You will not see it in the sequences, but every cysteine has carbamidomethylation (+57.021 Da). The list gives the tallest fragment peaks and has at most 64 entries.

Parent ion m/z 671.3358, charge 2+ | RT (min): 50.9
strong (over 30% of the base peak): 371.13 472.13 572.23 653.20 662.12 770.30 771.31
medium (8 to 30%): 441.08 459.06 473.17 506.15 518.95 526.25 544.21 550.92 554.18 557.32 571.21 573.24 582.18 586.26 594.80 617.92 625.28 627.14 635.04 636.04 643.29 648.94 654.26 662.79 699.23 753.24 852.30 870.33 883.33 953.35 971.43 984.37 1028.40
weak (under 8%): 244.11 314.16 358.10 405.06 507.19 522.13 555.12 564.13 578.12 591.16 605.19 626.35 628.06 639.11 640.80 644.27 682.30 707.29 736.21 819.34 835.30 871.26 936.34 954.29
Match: IDETIAQVTGSAH (0.99)
Modified residues: none | Mass error: -0.1 ppm | Bond coverage: 9 of 12 | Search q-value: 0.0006 | From protein: Bifunctional protein PutA (putA, P09546) | Position in protein: 1056-1068 | Observed mass: 1340.657 Da
Peak labels:
mz,ion
314.16,y3
358.10,b3
371.13,y4
441.08,b4-H2O
459.06,b4
472.13,y5
473.17,y5 13C
544.21,a5
554.18,b5-H2O
555.12,b5-H2O 13C
557.32,y11^2+
571.21,y6
572.23,b5
573.24,b5 13C
625.28,b6-H2O
626.35,b6-H2O 13C
643.29,b6
662.12,precursor-H2O^2+
682.30,y7-NH3
699.23,y7
753.24,y8-NH3 or b7-H2O
770.30,y8
852.30,b8-H2O
870.33,b8
871.26,b8 13C
883.33,y9
953.35,b9-H2O
954.29,b9-H2O 13C
971.43,b9
984.37,y10
1028.40,b10

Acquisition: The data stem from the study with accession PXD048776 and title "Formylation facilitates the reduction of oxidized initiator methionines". Source species: Escherichia coli. Recorded for this sample: method: C18 nanoLC, Orbitrap Fusion Lumos, positive mode, DDA CID. The protease used was trypsin. MS/MS fragmentation: CID. The fragment scans are low resolution (about ±0.5 m/z).